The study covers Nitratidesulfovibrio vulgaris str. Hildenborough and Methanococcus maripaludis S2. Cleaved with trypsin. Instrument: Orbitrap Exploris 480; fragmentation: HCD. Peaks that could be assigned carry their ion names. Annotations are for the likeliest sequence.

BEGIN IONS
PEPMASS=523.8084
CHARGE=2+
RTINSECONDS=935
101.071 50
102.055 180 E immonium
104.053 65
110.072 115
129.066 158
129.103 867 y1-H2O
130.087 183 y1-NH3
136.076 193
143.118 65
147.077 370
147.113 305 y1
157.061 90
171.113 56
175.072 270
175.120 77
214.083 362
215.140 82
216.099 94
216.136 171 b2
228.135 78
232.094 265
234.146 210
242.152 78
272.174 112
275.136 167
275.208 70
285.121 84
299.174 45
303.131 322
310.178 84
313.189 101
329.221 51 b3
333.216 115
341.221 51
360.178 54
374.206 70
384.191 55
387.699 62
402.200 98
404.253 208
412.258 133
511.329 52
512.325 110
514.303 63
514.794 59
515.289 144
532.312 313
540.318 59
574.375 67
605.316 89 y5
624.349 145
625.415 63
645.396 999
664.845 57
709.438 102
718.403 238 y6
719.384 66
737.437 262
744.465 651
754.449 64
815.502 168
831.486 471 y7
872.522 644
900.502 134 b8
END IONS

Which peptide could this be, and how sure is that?
SKLLEESLK 90%

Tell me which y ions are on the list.
y1, y5, y6 and y7.